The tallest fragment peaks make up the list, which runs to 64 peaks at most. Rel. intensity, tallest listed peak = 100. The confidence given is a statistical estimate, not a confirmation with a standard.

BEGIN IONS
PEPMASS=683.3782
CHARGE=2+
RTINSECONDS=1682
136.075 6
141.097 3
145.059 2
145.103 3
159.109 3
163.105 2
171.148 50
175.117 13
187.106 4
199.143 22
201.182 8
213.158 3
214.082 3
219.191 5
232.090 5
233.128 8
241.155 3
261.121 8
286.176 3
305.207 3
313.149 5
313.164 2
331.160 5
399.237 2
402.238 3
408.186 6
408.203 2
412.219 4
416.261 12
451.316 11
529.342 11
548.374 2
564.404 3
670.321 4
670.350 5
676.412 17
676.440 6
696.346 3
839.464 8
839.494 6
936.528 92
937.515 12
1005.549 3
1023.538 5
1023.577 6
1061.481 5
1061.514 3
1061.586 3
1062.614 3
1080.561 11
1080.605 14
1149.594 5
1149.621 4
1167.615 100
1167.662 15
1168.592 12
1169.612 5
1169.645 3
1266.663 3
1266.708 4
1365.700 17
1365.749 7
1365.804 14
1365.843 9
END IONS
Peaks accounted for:
y1 +R 175.117
y4 +GAI 416.261
y5 +L 529.342
y6 +F 676.412
y7 +Y 839.464
y8 +P 936.528
y9 +S 1023.577
y11 +SG 1167.615
y12 +V 1266.663
b2 +VV 199.143
b3 +S 286.176
y4-17 399.237
y9-18 1005.549
y11-18 1149.594
b5-18 412.219
a2 171.148
prec 1365.749
internal SG 145.059
internal VS 187.106
internal SGS-18 214.082
internal SGS 232.090
internal PY-28 233.128
internal PY 261.121
internal VSGS 331.160
imm. Y 136.075
Hits:
- VVSGSPYFLGAIR, 0.99
Modifications: none; Calculated mass: 1364.7452 Da; Bonds covered: 10 of 12; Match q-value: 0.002; From protein: Uncharacterized protein (Ahy_A05g023777, A0A445D4P0); Residues: 31-43; Protein's organism: Arachis hypogaea; Order not fixed by the main ion series: G10-I12

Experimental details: organism=Arachis hypogaea. Experimental condition: run type: fraction series; material: shell; extract: high-pH reversed-phase peptide fraction; itraq channels: mixed treatment conditions. For digestion, trypsin was used. The data come from TripleTOF 5600.